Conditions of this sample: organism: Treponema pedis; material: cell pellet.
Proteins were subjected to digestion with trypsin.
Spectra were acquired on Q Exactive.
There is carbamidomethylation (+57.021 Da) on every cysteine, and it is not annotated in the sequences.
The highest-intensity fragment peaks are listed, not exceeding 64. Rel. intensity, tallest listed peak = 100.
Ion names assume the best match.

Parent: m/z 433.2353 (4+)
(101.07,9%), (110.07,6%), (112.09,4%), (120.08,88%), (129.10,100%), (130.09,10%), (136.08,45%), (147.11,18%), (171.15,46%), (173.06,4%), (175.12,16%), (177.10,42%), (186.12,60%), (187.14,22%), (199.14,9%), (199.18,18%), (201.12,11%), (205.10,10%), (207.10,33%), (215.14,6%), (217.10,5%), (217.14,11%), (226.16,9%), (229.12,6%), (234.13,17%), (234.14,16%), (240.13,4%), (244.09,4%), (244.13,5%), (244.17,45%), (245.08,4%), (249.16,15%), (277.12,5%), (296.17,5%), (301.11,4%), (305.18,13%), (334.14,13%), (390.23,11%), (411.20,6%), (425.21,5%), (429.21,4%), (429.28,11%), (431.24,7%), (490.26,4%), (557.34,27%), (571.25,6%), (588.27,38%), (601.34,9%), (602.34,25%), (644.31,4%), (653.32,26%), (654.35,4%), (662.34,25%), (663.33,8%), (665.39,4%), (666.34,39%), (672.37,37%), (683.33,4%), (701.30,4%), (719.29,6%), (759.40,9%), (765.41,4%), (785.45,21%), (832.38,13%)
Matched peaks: y1 +K = 147.11 | y2 +P = 244.17 | y4 +GK = 429.28 | y6 +GA = 557.34 | y7 +D = 672.37 | y8 +I = 785.45 | b2 +ID = 229.12 | b7 = 832.38 | y1-H2O = 129.10 | y1-NH3 = 130.09 | y2-H2O = 226.16 | y7-H2O = 654.35 | b6-H2O = 683.33 | a2 = 201.12
Interpretation: IDKENTMIIDGAGKPK
Probability: 99%
PTMs: none | Elemental formula: C74H128N20O25S | Calculated monoisotopic mass: 1728.9080 Da | Precursor error: +2.4 ppm | Bond coverage: 8 of 15 | From protein: Chaperonin GroEL (groEL, S5ZQ70) | Stretches of unproven order: I1-D2, K3-M7, G11-A12, G13-K14